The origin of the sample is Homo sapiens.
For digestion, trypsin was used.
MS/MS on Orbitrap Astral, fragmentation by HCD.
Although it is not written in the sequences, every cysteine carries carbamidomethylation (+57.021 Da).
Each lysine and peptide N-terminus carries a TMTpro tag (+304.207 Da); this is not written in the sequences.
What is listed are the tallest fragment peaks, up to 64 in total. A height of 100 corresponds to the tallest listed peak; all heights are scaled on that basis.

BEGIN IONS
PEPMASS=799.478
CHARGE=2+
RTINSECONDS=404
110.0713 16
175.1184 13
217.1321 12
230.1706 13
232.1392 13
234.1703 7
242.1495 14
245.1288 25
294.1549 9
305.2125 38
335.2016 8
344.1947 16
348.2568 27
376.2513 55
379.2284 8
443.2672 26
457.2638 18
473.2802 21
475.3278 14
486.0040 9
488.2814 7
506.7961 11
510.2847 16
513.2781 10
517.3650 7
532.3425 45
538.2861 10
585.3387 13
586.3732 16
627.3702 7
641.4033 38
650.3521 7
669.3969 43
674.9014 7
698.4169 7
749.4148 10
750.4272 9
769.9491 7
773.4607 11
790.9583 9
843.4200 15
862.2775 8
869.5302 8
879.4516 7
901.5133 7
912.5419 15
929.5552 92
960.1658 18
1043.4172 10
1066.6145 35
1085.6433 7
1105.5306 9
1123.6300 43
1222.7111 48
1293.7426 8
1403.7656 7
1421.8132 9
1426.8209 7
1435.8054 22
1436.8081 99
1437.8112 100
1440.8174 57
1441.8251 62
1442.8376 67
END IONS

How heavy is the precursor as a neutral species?
1596.941 Da, the result of (m/z minus 1.00728) times 2.

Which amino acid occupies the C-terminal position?
Arginine [R].

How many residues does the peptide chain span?
12 residues long.

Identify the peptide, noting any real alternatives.
AVGHPFVIQLGR [99%]

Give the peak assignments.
[(929.5552, "y8"), (376.2513, "b1"), (1222.7111, "y11"), (532.3425, "b3"), (1123.6300, "y10"), (669.3969, "b4"), (641.4033, "a4"), (305.2125, "cleaved tag"), (1066.6145, "y9"), (348.2568, "a1"), (473.2802, "y4"), (457.2638, "b6²⁺"), (586.3732, "y5"), (110.0713, "imm(H)"), (344.1947, "int PFV"), (912.5419, "y8-NH3"), (475.3278, "b2"), (232.1392, "y2"), (585.3387, "int PFVIQ"), (175.1184, "y1"), (506.7961, "b7²⁺"), (790.9583, "precursor-NH3²⁺"), (294.1549, "int VGH"), (627.3702, "b9²⁺"), (674.9014, "b10-H2O²⁺")]

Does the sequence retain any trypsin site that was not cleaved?
None were missed.